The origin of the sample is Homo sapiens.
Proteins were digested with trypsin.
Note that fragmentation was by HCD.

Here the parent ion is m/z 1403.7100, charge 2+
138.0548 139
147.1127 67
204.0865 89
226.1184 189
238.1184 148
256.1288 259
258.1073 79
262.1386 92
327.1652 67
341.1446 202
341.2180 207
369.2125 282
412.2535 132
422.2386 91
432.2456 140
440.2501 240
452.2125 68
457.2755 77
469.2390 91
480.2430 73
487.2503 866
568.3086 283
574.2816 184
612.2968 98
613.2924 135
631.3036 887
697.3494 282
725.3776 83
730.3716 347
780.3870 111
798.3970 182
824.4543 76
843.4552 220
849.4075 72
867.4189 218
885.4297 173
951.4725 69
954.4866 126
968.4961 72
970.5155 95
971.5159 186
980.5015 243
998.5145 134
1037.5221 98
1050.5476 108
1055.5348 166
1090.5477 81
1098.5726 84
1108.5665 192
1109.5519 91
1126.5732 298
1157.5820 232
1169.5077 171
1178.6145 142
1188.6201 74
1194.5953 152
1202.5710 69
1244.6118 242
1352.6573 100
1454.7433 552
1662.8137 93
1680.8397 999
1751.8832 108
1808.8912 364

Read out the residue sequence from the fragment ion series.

For precursor m/z 1403.7100 and charge 2+: neutral mass 2805.405 Da.

y series | from C-terminus | start H2O + H+ (19.018):
y1 147.1127: +128.0949 = K
y2 262.1386: +115.0259 = D
y4 487.2503: +225.1117 = a gap that could be P + Q
y5 574.2816: +87.0313 = S
y6 631.3036: +57.0220 = G
y7 730.3716: +99.0680 = V
y8 843.4552: +113.0836 = L/I
y9 971.5159: +128.0607 = Q
y ion 1157.5820: +186.0661 = a gap that could be W, or A + D, or E + G
y ion 1244.6118: +87.0298 = S
y ion 1454.7433: +210.1315 = a gap that could be L/I + P
y ion 1680.8397: +226.0964 = a gap that could be E + P
y ion 1751.8832: +71.0435 = A
y ion 1808.8912: +57.0080 = G
Difference between MH+ and the last y ion: 997.52 = residues left unassigned

Stepping through the b ions from the N-terminus, beginning from a proton (1.007):
b ion 256.1288: +255.1215 = residues left unassigned
b ion 369.2125: +113.0837 = L/I
b ion 440.2501: +71.0376 = A
b ion 568.3086: +128.0585 = Q
b ion 697.3494: +129.0408 = E
b ion 798.3970: +101.0476 = T
b ion 885.4297: +87.0327 = S
b ion 998.5145: +113.0848 = L/I
b ion 1055.5348: +57.0203 = G
b ion 1126.5732: +71.0384 = A
b ion 1352.6573: +226.0841 = a gap that could be E + P

So far the sequence reads <255.1215>LAQETSLGA<226.0841><210.1315>S<186.0661>QLVGS<225.1117>DK, with masses in place of the unread parts. I and L are not distinguished.

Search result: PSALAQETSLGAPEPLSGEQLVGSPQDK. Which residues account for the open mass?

The gap of 255.1215 is PSA, calculated 255.122.
The gap of 226.0841 is PE, calculated 226.095.
The gap of 210.1315 is PL, calculated 210.137.
The gap of 186.0661 is GE, calculated 186.064.
The gap of 225.1117 is PQ, calculated 225.111.
The peptide's calculated mass is 2805.403 Da.

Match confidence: firm, 99%
Ions assigned:
1680.8397,y16
631.3036,y6
487.2503,y4
1454.7433,y14
1808.8912,y18
730.3716,y7
1126.5732,b12
568.3086,b6
369.2125,b4
697.3494,b7
256.1288,b3
980.5015,b10-H2O
1244.6118,y12
440.2501,b5
1157.5820,y11
843.4552,y8
867.4189,b9-H2O
341.2180,a4
341.1446,int(PQD)
1108.5665,b12-H2O
226.1184,int(PQ)
971.5159,y9
574.2816,y5
798.3970,b8
885.4297,b9
1055.5348,b11
238.1184,b3-H2O
613.2924,y6-H2O
998.5145,b10
412.2535,a5
954.4866,y9-NH3
780.3870,b8-H2O
1751.8832,y17
1352.6573,b14
1037.5221,b11-H2O
612.2968,int(PLSGEQ)
970.5155,a10
262.1386,y2
469.2390,y4-H2O
422.2386,b5-H2O
1109.5519,b12-NH3
1098.5726,a12
258.1073,int(QE)
147.1127,y1